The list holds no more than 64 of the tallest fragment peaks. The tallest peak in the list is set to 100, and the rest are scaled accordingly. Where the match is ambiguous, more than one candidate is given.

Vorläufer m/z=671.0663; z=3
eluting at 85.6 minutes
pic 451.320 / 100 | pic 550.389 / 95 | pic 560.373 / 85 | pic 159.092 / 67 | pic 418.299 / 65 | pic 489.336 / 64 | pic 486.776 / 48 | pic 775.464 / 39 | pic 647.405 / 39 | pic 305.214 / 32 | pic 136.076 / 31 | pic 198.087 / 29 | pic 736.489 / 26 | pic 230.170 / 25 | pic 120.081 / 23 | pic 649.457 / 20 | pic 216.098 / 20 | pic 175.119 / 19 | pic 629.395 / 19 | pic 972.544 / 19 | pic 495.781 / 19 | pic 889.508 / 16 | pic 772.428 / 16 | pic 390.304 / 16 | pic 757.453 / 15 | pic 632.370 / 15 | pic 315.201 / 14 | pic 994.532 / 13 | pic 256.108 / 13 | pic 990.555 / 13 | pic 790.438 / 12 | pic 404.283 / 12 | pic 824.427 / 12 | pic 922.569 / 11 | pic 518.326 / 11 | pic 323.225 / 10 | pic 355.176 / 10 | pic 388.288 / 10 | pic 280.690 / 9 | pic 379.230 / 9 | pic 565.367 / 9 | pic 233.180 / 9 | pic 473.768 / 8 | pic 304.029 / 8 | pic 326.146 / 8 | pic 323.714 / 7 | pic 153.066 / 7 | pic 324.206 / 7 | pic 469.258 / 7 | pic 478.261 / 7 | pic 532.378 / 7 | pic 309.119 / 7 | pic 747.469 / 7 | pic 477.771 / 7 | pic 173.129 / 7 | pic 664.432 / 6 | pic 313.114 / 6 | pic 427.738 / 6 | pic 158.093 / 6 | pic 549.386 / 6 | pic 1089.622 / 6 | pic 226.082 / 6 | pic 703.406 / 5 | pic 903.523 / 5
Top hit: [TMTpro]-IAASQNTVWSVVK[TMTpro] (confidence 99%)
Monoisotopic mass: 2010.1759 Da
Precursor error: +0.6 ppm
Explained intensity: 63%
Species: Rattus norvegicus
Order not fixed by the main ion series: none
Marked peaks: {"451.320": "y1", "550.389": "y2", "560.373": "b3", "159.092": "W immonium", "418.299": "b1", "489.336": "b2", "775.464": "b5", "647.405": "b4", "305.214": "intact tag", "198.087": "internal SQ-H2O", "736.489": "y4", "649.457": "y3", "216.098": "internal SQ", "629.395": "b4-H2O", "972.544": "b7-H2O", "889.508": "b6", "390.304": "a1", "757.453": "b5-H2O", "990.555": "b7", "922.569": "y5", "532.378": "a3", "747.469": "a5", "1089.622": "b8"}

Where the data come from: The biological source of the sample is Rattus norvegicus. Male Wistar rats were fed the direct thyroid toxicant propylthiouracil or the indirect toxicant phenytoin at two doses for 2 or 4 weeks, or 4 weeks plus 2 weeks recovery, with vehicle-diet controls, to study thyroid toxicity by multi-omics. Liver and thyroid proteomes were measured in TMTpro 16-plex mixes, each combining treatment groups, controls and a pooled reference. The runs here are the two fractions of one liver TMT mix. Protease used: trypsin. MS2 spectra: HCD, acquired on Q Exactive HF.